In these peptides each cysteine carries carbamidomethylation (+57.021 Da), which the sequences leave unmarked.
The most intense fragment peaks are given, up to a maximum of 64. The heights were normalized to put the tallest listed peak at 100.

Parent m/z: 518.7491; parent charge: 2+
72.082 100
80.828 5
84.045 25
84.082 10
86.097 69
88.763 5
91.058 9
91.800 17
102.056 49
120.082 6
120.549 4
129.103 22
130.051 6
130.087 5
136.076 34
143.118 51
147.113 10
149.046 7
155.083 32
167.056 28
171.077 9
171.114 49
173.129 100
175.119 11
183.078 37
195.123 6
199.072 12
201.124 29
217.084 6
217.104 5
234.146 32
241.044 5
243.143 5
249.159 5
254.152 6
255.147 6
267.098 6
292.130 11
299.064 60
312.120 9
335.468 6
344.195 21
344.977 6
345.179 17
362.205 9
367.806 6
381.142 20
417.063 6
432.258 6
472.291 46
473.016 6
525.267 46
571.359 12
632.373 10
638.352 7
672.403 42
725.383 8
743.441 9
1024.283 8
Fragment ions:
ion	m/z
y(1) +K	147.113
y(2) +S	234.146
y(3) +Q	362.205
y(4) +Y	525.267
y(5) +L	638.352
y(6) +S	725.383
b(2) +(-h2o)-EA	183.078
b(3) +E	312.120
y(1)-H2O	129.103
y(1)-NH3	130.087
y(3)-H2O	344.195
y(3)-NH3	345.179
b(4)-H2O	381.142
a(1)	84.045
a(2)	155.083
immonium K-NH3	84.082
immonium L/I	86.097
immonium E	102.056
immonium Y	136.076
Candidate: (-h2o)-EAESLYQSK (99%)
PTMs: dehydration on the N-terminus
Molecular formula: C45H69N11O17
Mass error: -3.5 ppm
Protein: Keratin, type II cytoskeletal 1 (KRT1, P04264)
Protein positions: 368-376
Order not shown by the fragments: E1-A2

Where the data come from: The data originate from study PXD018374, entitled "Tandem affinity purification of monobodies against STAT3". Sample origin: Homo sapiens. Tandem affinity purification of tagged monobodies against STAT3 from two human leukemia cell lines to test target specificity. Each lane of the SDS-PAGE gel was cut into 4 slices, giving 16 samples. The design is an affinity-enrichment experiment using two monobodies in Jurkat and K562 cells. These spectra were measured on Q Exactive.